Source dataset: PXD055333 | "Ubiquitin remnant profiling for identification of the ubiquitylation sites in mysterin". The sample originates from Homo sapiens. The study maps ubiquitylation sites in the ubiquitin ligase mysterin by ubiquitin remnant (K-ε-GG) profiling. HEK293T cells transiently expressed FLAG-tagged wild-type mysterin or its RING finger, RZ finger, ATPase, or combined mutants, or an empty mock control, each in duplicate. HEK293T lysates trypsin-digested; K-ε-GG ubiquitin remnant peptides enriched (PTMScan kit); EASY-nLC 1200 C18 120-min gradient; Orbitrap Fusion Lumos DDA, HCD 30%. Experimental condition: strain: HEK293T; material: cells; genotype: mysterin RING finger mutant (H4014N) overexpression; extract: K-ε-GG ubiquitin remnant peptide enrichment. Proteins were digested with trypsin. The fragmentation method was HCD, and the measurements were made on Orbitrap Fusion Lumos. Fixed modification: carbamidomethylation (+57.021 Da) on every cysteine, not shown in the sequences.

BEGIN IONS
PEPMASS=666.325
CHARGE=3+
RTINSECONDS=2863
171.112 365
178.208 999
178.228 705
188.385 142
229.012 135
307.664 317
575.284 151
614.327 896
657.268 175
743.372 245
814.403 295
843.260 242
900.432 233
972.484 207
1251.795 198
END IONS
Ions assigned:
ion	m/z
y6	614.327
y6^2+	307.664
y7 +E	743.372
y8 +A	814.403
y10 +SA	972.484
a2	171.112
Assignment: TPPDSVK(gg)DASAAEPAAAER (confidence 0.60)
Precursor neutral mass: 1995.953 Da